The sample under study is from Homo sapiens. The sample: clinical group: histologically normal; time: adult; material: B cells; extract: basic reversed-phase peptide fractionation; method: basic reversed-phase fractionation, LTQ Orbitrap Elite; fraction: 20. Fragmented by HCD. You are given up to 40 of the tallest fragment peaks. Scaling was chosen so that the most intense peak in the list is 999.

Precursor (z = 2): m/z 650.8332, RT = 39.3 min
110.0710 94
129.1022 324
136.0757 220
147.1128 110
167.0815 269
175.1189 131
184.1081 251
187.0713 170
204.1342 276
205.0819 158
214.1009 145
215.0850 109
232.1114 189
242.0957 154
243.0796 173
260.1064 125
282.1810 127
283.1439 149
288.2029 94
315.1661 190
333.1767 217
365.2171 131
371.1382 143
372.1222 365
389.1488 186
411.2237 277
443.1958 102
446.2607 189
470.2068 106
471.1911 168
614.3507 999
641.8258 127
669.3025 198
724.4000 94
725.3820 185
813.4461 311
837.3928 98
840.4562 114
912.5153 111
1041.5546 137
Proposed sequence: QMEVAQPALEGK
Match confidence: almost certain
Also possible: none
Modified residues: none
Formula: C55H93N15O19S
Monoisotopic mass: 1299.6493 Da
Mass error: +2.0 ppm
Explained intensity: 75%
Cleavages seen: 8 of 11
Protein match: Interferon-induced helicase C domain-containing protein 1 (IFIH1, Q9BYX4)
Taxon: Homo sapiens
Residues the ladder does not order: Q1-M2, A5-Q6, P7-A8
Identified fragments: y1 = 147.1128, y2 = 204.1342, y3 = 333.1767, y4 = 446.2607, y6 = 614.3507, y8 = 813.4461, y9 = 912.5153, y10 = 1041.5546, b2 = 260.1064, b3 = 389.1488, y1-18 = 129.1022, y3-18 = 315.1661, y7-18 = 724.4000, y7-17 = 725.3820, b2-18 = 242.0957, b2-17 = 243.0796, b3-18 = 371.1382, b3-17 = 372.1222, b4-18 = 470.2068, b4-17 = 471.1911, b6-18 = 669.3025, b8-18 = 837.3928, a2 = 232.1114, precursor-18(2+) = 641.8258, internal-EG = 187.0713, internal-PAL = 282.1810, internal-PALE = 411.2237